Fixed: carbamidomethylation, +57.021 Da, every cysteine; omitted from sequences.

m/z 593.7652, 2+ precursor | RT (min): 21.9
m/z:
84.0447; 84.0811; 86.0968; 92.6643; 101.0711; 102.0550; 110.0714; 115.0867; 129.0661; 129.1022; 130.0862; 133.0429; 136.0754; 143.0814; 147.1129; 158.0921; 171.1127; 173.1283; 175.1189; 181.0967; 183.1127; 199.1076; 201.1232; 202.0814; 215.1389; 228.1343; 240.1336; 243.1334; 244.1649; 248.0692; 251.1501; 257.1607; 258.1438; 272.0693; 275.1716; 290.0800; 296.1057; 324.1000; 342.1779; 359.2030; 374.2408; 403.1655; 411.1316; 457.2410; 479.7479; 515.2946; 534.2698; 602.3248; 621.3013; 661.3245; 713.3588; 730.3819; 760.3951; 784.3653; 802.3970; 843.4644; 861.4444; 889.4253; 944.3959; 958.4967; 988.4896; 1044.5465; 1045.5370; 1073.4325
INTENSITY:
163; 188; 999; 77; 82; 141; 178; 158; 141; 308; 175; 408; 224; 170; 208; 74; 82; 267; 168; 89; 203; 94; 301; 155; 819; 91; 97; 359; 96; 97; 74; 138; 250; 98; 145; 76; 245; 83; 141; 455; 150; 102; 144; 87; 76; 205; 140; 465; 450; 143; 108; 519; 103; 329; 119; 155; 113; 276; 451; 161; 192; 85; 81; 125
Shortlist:
1) LECYSCVQK (0.99)
Precursor error: +0.0 ppm
Cleavages seen: 8 of 8
From protein: Ly6/PLAUR domain-containing protein 3 (LYPD3, O95274)
Position in protein: 31-39
Observed mass: 1185.516 Da
Fragment matches: 147.1129 -> y1 | 275.1716 -> y2 | 374.2408 -> y3 | 534.2698 -> y4 | 621.3013 -> y5 | 784.3653 -> y6 | 944.3959 -> y7 | 1073.4325 -> y8 | 243.1334 -> b2 | 403.1655 -> b3 | 129.1022 -> y1-H2O | 130.0862 -> y1-NH3 | 257.1607 -> y2-H2O | 258.1438 -> y2-NH3 | 215.1389 -> a2 | 411.1316 -> int CYS | 84.0447 -> imm. E-H2O | 84.0811 -> imm. K-NH3 | 86.0968 -> imm. L/I | 101.0711 -> imm. Q | 102.0550 -> imm. E | 133.0429 -> imm. C(cam) | 136.0754 -> imm. Y

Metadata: The sample comes from Homo sapiens. The sample: material: saliva. Protease used: trypsin. Instrument: Q Exactive; fragmentation: HCD.